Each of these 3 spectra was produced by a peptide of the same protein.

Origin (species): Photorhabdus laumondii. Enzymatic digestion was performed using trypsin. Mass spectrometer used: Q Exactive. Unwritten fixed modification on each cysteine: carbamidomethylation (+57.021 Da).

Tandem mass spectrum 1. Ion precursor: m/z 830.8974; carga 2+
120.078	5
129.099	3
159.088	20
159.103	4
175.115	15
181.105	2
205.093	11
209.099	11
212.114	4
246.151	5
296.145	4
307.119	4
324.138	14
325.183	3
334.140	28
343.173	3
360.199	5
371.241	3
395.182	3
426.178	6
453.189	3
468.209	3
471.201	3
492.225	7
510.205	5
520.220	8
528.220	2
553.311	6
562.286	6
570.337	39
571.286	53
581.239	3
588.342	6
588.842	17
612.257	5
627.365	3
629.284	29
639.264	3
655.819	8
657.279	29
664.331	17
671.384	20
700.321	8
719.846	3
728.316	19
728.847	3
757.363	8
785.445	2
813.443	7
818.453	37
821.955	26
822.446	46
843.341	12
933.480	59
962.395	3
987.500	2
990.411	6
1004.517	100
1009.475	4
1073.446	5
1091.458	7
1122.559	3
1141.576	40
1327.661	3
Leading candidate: FGEWHADFTPLNAR
Posterior probability: 99%
Other possibilities: none
Annotated peaks: 360.199 = y3, 570.337 = y5, 671.384 = y6, 818.453 = y7, 933.480 = y8, 1004.517 = y9, 1141.576 = y10, 571.286 = y10^2, 1327.661 = y11, 664.331 = y11^2, 728.847 = y12^2, 757.363 = y13^2, 334.140 = b3, 520.220 = b4, 657.279 = b5, 728.316 = b6, 843.341 = b7, 990.411 = b8, 1091.458 = b9, 343.173 = y3-NH3, 553.311 = y5-NH3, 562.286 = y10-H2O^2, 655.819 = y11-NH3^2, 719.846 = y12-H2O^2, 639.264 = b5-H2O, 1073.446 = b9-H2O, 492.225 = a4, 629.284 = a5, 700.321 = a6, 181.105 = int HA-CO, 209.099 = int HA, 325.183 = int PLN, 395.182 = int WHA, 453.189 = int EWH, 471.201 = int HADF, 510.205 = int GEWH

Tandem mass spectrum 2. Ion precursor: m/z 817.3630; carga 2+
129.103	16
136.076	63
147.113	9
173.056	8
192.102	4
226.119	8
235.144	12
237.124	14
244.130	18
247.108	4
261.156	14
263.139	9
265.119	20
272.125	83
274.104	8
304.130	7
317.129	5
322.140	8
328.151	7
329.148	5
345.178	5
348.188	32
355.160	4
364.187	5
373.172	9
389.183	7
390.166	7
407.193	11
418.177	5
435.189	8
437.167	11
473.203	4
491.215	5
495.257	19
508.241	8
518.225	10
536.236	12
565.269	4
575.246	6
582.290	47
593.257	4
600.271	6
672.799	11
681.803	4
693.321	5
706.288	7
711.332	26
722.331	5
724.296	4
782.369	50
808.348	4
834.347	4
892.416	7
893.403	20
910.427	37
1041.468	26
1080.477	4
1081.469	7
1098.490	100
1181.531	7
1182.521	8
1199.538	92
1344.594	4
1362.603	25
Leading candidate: GDVYTGMQAESFSNK
Posterior probability: 99%
Other possibilities: none
Annotated peaks: 147.113 = y1, 261.156 = y2, 348.188 = y3, 495.257 = y4, 582.290 = y5, 711.332 = y6, 782.369 = y7, 910.427 = y8, 1041.468 = y9, 1098.490 = y10, 1199.538 = y11, 600.271 = y11^2, 1362.603 = y12, 681.803 = y12^2, 173.056 = b2, 272.125 = b3, 435.189 = b4, 536.236 = b5, 593.257 = b6, 724.296 = b7, 129.103 = y1-H2O, 693.321 = y6-H2O, 892.416 = y8-H2O, 893.403 = y8-NH3, 1080.477 = y10-H2O, 1081.469 = y10-NH3, 1181.531 = y11-H2O, 1182.521 = y11-NH3, 1344.594 = y12-H2O, 672.799 = y12-H2O^2, 722.331 = y13-H2O^2, 518.225 = b5-H2O, 575.246 = b6-H2O, 706.288 = b7-H2O, 834.347 = b8-H2O, 244.130 = a3, 407.193 = a4, 508.241 = a5, 565.269 = a6, 235.144 = int VY-CO, 237.124 = int YT-CO, 247.108 = int YT-H2O, 263.139 = int VY, 265.119 = int YT, 304.130 = int YTG-H2O, 317.129 = int GMQ, 322.140 = int YTG, 329.148 = int QAE, 364.187 = int VYT, 418.177 = int TGMQ, 136.076 = Imm-Y

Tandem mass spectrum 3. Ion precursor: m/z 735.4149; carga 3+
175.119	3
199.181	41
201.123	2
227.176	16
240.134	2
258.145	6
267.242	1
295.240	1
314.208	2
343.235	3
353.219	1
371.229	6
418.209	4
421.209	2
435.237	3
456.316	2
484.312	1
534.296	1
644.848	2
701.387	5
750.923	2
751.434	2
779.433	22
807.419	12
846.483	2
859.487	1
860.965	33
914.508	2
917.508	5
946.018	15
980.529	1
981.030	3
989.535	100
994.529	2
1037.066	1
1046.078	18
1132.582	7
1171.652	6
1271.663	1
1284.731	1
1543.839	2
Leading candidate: ILSGLYGVLRPLDLMQPYR
Posterior probability: 99%
Other possibilities: none
Annotated peaks: 175.119 = y1, 435.237 = y3, 807.419 = y6, 1132.582 = y9, 644.848 = y10^2, 701.387 = y11^2, 750.923 = y12^2, 779.433 = y13^2, 860.965 = y14^2, 917.508 = y15^2, 946.018 = y16^2, 989.535 = y17^2, 1046.078 = y18^2, 227.176 = b2, 314.208 = b3, 371.229 = b4, 484.312 = b5, 418.209 = y3-NH3, 1271.663 = y10-NH3, 980.529 = y17-H2O^2, 1037.066 = y18-H2O^2, 353.219 = b4-H2O, 199.181 = a2, 343.235 = a4, 456.316 = a5, 201.123 = int LS, 240.134 = int LSG-H2O, 258.145 = int LSG, 421.209 = int SGLY, 751.434 = y12^2 M+1, 981.030 = y17-H2O^2 M+1

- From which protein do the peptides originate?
  UPF0246 protein plu0566 (plu0566, Q7N8Z3).

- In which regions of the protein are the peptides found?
  FGEWHADFTPLNAR (64-77), GDVYTGMQAESFSNK (85-99), ILSGLYGVLRPLDLMQPYR (110-128).

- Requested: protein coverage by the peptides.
  Residue count: 48 covered of 258 total (19%).